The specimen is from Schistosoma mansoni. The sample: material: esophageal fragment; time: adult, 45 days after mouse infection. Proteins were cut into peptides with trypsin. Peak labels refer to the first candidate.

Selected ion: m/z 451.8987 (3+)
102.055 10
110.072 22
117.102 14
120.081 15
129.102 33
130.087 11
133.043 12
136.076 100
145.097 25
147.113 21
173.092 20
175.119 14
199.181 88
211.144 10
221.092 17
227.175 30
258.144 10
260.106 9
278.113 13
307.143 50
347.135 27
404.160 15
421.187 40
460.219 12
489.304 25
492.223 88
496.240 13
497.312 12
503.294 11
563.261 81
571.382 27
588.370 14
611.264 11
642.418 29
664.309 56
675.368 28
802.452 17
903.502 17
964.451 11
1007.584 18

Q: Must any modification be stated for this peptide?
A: Yes, record carbamidomethylation on C12.

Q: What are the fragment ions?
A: 147.113 [y1+ +K]; 307.143 [y2+ +C(cam)]; 421.187 [y3+ +N]; 492.223 [y4+ +A]; 563.261 [y5+ +A]; 664.309 [y6+ +T]; 964.451 [y10+]; 227.175 [b2+ +II]; 129.102 [y1-H2O+]; 130.087 [y1-NH3+]; 404.160 [y3-NH3+]; 199.181 [a2+]; 145.097 [TA-CO internal]; 173.092 [TA internal]; 221.092 [YG internal]; 278.113 [YGG internal]; 133.043 [immonium C(cam)]; 136.076 [immonium Y]

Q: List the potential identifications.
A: IIYGGSVTAANC(cam)K (0.99)

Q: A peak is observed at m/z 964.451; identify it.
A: m/z: 964.451 | Ion: y10+ | Description: the last 10 residues (GGSVTAANCK), charge 1+

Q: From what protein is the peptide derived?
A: Triosephosphate isomerase (TPI, P48501), residues 210 to 222 (shared; other genes: 1).

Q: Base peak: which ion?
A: What appears at m/z 136.076 is immonium Y, namely the immonium ion of tyrosine.

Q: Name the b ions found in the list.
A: b2.